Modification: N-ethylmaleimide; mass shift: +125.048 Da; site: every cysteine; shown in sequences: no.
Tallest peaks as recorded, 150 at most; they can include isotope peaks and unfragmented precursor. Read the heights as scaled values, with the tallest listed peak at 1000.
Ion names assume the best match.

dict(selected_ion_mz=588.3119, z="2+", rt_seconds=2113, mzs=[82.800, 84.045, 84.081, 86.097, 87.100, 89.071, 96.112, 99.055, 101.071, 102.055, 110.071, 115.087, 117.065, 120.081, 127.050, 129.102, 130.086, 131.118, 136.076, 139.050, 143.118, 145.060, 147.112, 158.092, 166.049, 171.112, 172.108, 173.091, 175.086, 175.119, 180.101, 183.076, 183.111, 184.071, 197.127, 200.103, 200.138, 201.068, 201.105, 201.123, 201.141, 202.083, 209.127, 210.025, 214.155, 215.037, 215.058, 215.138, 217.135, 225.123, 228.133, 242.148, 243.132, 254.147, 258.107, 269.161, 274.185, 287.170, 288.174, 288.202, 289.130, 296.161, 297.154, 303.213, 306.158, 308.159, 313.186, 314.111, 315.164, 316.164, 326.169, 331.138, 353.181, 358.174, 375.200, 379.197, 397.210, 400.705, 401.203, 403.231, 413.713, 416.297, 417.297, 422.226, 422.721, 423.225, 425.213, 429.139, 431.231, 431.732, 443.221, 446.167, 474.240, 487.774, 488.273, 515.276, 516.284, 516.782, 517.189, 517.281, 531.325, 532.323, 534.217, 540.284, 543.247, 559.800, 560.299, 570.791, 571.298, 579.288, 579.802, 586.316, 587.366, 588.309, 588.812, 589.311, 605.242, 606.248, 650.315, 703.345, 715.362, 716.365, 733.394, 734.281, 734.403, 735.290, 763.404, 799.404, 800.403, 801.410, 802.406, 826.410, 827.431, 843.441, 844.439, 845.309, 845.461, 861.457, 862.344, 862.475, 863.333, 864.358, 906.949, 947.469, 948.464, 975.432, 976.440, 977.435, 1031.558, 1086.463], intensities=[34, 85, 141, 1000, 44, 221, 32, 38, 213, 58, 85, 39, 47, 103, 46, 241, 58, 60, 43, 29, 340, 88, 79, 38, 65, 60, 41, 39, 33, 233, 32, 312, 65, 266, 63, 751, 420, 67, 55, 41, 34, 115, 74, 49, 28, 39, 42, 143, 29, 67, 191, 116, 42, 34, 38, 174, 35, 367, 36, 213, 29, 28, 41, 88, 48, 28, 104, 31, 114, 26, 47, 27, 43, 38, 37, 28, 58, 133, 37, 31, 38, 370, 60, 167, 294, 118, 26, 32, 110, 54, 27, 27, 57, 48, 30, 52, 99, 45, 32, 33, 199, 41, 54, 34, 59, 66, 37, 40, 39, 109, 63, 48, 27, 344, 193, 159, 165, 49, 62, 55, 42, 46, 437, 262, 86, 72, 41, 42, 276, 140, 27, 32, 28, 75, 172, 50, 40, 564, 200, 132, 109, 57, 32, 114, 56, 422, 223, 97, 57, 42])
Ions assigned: 84.05 is imm. Q-NH3, 84.08 is imm. K-NH3, 86.10 is imm. L/I, 87.10 is imm. L/I 13C, 101.07 is imm. Q, 117.07 is a2, 127.05 is b2-H2O, 129.10 is y1-H2O, 130.09 is y1-NH3, 145.06 is b2, 147.11 is y1, 184.07 is b3-H2O, 202.08 is b3, 287.17 is a4, 288.17 is a4 13C, 297.15 is b4-H2O, 303.21 is y2, 315.16 is b4, 316.16 is b4 13C, 416.30 is y3, 417.30 is y3 13C, 422.23 is y6-H2O 2+, 422.72 is y6-NH3 2+, 423.23 is y6-NH3 2+ 13C, 425.21 is b5-H2O, 431.23 is y6 2+, 431.73 is y6 2+ 13C, 443.22 is b5, 446.17 is int QW(+15.99)D, 487.77 is y7 2+, 488.27 is y7 2+ 13C, 516.28 is y8 2+, 516.78 is y8 2+ 13C, 517.28 is y8 2+ 13C2, 531.33 is y4, 559.80 is y9 2+, 560.30 is y9 2+ 13C, 579.80 is p-NH3 2+, 588.31 is p 2+, 588.81 is p 2+ 13C, 589.31 is p 2+ 13C2, 716.37 is y5-NH3, 733.39 is y5, 734.40 is y5 13C, 843.44 is y6-H2O, 861.46 is y6, 1031.56 is y8
Candidate: GSGIQW(+15.99)DLRK
Probability correct: 90%
Modifications: oxidation on W6 | Formula: C51H82N16O16 | Calculated monoisotopic mass: 1174.6095 Da | Explained intensity: 43% | Bonds covered: 9 of 9 | Protein match: NADH dehydrogenase [ubiquinone] iron-sulfur protein 2, mitochondrial (Ndufs2, Q641Y2) | Organism: Rattus norvegicus | Order not shown by the fragments: none

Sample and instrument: Sample origin: Rattus norvegicus. Study of how hyperglycemia affects heart sensitivity to ischemia-reperfusion. Isolated rat hearts were perfused ex vivo with normoglycemic or hyperglycemic Krebs-Henseleit buffer and submitted to ischemia-reperfusion, and cardiac mitochondria were analysed by label-free shotgun proteomics. Sample details: material: cardiac mitochondria; treatment: ex vivo ischemia-reperfusion; medium: hyperglycemic Krebs-Henseleit buffer. Protein digestion was performed with trypsin. MS instrument: Q Exactive HF.